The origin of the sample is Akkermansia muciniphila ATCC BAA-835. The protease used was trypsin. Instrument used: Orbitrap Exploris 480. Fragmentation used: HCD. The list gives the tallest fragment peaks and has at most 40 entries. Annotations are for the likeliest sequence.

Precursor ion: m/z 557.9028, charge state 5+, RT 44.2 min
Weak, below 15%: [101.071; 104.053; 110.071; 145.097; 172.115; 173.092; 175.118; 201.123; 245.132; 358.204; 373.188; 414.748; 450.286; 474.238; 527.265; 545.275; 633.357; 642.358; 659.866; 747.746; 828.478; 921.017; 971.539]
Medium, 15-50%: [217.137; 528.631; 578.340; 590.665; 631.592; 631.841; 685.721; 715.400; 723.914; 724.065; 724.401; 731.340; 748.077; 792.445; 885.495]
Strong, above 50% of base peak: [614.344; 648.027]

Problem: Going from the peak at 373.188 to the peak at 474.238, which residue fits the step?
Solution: The spacing of 101.050 matches threonine (T), whose residue mass is 101.048.

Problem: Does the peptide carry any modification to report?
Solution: No, none to report.

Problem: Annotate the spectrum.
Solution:
ion	m/z
y1 +R	175.118
y3 +FK	450.286
y4 +Q	578.340
y5 +H	715.400
y5²⁺	358.204
y6 +L	828.478
y6²⁺	414.748
y10²⁺	659.866
y11²⁺ +K	723.914
y12²⁺ +H	792.445
y12³⁺	528.631
y14²⁺ +SV	885.495
y14³⁺	590.665
y15²⁺ +A	921.017
y15³⁺	614.344
y16²⁺ +T	971.539
y16³⁺	648.027
y17³⁺ +I	685.721
y18³⁺ +D	724.065
y19³⁺ +A	747.746
b2 +ML	245.132
b3 +Q	373.188
b4 +T	474.238
b5 +A	545.275
b7 +AD	731.340
b5-H2O	527.265
a2	217.137
internal TA-CO	145.097
internal TA	173.092
Imm-Q	101.071
Imm-M	104.053
Imm-H	110.071
y18³⁺ iso1	724.401
y19³⁺ iso1	748.077

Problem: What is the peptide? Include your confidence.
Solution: MLQTAADITASVHKFETILHQFKR
Match confidence: 99%
Competing matches: none close

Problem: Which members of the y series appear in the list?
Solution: y1, y3, y4, y5, y6, y10, y11, y12, y14, y15, y16, y17, y18 and y19.

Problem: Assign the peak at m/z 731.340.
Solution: The peak at m/z 731.340 belongs to b7, i.e. the first 7 residues (MLQTAAD), charge 1+.

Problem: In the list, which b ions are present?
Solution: b2, b3, b4, b5 and b7.

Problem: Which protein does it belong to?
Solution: Transcriptional regulator, MarR family (Amuc_2028, B2UP67), residues 1 to 24.